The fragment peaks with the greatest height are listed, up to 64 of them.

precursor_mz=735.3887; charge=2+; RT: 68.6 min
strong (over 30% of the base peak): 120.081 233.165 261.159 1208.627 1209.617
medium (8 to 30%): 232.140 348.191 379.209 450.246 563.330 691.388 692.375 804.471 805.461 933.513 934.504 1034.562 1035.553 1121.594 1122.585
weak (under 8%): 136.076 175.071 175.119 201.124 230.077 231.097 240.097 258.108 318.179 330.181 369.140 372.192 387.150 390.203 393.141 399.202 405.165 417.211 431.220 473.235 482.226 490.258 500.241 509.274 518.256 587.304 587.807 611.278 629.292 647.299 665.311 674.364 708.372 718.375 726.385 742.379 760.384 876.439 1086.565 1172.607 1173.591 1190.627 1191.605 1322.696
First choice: FLSSTELQIAFGR with an M+1 precursor
How sure: 0.55
Could also be: FLSSTELQ(deam)IAFGR (prob. 0.35)
The 1 Da shift has two readings: isotope or deamidation.
Protein: C-phycocyanin alpha subunit (cpcA, Q54715)
What each peak is (first sequence): 175.119 [y1]; 232.140 [y2]; 379.209 [y3]; 450.246 [y4]; 563.330 [y5]; 691.388 [y6]; 804.471 [y7]; 933.513 [y8]; 1034.562 [y9]; 1121.594 [y10]; 1208.627 [y11]; 261.159 [b2]; 348.191 [b3]; 665.311 [b6]; 674.364 [y6-NH3]; 509.274 [y9-NH3²⁺]; 1191.605 [y11-NH3]; 330.181 [b3-H2O]; 417.211 [b4-H2O]; 518.256 [b5-H2O]; 647.299 [b6-H2O]; 760.384 [b7-H2O]; 233.165 [a2]; 726.385 [parent-NH3²⁺]; 175.071 [internal SS]; 201.124 [internal LS]; 231.097 [internal TE]; 120.081 [immonium F]

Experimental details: Sample organism: Synechocystis sp. PCC 6803 substr. GT-S. Sample conditions: treatment: BS3 chemical cross-linking. Digested with trypsin. Recorded on Q Exactive HF.